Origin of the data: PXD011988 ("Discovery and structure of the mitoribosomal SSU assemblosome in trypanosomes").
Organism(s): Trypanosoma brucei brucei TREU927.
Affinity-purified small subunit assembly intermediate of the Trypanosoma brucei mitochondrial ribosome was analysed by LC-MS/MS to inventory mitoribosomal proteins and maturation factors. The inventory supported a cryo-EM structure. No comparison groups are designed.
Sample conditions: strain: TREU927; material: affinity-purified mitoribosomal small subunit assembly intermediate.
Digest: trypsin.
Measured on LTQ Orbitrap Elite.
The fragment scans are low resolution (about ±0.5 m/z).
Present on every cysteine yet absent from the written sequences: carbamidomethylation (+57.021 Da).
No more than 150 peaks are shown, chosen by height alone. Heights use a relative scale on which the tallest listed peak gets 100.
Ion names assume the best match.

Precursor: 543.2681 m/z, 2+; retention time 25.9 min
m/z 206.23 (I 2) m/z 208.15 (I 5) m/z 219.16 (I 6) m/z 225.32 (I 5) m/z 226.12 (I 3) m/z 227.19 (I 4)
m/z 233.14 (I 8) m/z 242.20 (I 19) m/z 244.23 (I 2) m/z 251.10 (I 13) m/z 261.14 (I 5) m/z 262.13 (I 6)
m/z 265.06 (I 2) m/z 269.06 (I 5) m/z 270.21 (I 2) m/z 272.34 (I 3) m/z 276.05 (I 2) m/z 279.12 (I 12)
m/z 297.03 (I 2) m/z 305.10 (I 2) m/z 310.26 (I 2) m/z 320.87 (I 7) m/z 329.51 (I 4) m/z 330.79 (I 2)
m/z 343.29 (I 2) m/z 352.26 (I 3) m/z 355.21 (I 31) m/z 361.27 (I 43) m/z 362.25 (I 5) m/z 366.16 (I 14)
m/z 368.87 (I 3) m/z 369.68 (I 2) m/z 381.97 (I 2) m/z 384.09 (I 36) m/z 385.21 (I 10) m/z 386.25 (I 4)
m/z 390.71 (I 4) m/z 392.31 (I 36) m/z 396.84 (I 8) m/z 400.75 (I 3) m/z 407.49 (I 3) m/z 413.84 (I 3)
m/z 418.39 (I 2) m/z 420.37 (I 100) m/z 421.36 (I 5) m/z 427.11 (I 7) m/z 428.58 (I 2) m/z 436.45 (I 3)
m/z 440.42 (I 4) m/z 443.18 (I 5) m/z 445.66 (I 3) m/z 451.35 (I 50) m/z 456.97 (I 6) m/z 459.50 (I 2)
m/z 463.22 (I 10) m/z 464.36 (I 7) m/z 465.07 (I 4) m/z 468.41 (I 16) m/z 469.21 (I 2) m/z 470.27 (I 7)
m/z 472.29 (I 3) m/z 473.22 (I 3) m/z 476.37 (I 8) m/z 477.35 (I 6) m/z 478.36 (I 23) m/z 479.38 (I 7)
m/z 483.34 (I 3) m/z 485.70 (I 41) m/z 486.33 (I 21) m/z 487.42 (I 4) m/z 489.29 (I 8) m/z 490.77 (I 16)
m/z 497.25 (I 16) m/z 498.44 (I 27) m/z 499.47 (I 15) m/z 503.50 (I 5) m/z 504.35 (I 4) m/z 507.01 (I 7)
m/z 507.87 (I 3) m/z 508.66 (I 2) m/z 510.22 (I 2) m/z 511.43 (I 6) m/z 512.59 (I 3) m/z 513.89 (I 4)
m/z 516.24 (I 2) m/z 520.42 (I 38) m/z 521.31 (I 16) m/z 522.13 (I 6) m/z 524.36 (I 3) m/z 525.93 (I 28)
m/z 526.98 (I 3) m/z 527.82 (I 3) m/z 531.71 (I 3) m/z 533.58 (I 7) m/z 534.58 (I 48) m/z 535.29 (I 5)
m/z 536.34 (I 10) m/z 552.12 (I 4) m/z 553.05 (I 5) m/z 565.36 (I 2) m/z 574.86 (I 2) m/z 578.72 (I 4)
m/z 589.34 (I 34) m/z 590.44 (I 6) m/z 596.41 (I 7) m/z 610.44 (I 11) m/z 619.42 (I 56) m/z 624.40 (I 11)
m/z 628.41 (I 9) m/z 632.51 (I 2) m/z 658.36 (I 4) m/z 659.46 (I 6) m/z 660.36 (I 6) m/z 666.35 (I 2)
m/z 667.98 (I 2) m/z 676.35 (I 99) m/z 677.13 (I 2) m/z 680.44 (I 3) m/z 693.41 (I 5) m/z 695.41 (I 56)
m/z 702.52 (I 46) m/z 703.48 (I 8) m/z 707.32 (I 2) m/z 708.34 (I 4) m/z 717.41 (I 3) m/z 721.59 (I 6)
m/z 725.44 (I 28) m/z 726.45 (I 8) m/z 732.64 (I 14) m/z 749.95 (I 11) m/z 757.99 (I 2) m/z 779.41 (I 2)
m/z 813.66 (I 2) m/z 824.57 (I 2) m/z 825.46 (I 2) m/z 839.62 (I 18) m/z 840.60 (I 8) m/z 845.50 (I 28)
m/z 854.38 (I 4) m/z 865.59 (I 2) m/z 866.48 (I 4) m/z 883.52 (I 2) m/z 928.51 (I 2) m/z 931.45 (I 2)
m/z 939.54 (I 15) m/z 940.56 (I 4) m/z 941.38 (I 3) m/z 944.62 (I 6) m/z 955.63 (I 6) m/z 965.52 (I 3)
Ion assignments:
mz,ion
262.13,y(2) +DK
361.27,y(3) +V
476.37,y(4) +D
589.34,y(5) +L
702.52,y(6) +L
839.62,y(7) +H
420.37,y(7)^2+
485.70,y(8)^2+ +M
384.09,b(3) +DMH
497.25,b(4) +L
610.44,b(5) +L
725.44,b(6) +D
824.57,b(7) +V
939.54,b(8) +D
366.16,b(3)-H2O
219.16,a(2)
534.58,precursor-H2O^2+
362.25,y(3) isotope
385.21,b(3) isotope
590.44,y(5) isotope
703.48,y(6) isotope
726.45,b(6) isotope
840.60,y(7) isotope
940.56,b(8) isotope
Putative peptide: DMHLLDVDK, probability 0.99
Modifications: none
Chemical formula: C46H76N12O16S
Monoisotopic mass: 1084.5223 Da
Matched intensity: 33%
Bonds covered: 8 of 8
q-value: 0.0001
From protein: Pentacotripeptide-repeat region of PRORP domain-containing protein (Tb08.4A8.560, Q57UW6)
Location: 128-136
Taxon: Trypanosoma brucei
Measured neutral mass: 1084.522 Da